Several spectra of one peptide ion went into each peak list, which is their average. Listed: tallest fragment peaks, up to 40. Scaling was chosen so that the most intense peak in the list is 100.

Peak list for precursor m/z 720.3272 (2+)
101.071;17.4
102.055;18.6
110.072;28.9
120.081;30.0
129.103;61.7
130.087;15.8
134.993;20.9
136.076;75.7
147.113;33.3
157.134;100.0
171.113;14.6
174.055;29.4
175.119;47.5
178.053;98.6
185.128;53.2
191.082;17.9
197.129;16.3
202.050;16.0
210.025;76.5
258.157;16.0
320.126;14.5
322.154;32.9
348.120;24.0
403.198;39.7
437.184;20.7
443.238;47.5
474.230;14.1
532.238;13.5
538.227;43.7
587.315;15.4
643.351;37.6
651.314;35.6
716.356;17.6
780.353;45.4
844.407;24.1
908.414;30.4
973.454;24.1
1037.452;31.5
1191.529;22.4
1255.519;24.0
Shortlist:
1. AIW[+31.9898]EQELTDM[+15.9949]R (99%)
Mods: dioxidation on W3 and oxidation on M10 | Calculated mass: 1438.6398 Da | Share of listed intensity explained: 51% | Backbone bonds with an ion: 9 of 10 | Taxon: Escherichia coli | Stretches of unproven order: A1-I2
Peaks accounted for: [(157.134, "a2"), (185.128, "b2"), (175.119, "y1"), (780.353, "y6"), (538.227, "y4"), (403.198, "b3"), (651.314, "y5"), (322.154, "y2"), (1037.452, "y8"), (908.414, "y7"), (844.407, "y7-CH4SO"), (973.454, "y8-CH4SO"), (1255.519, "y9"), (1191.529, "y9-CH4SO"), (437.184, "y3"), (102.055, "immonium E"), (716.356, "y6-CH4SO"), (101.071, "immonium Q"), (258.157, "y2-CH4SO"), (587.315, "y5-CH4SO"), (474.230, "y4-CH4SO"), (532.238, "b4")]

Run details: Sample organism: Escherichia coli. Fragmentation: HCD.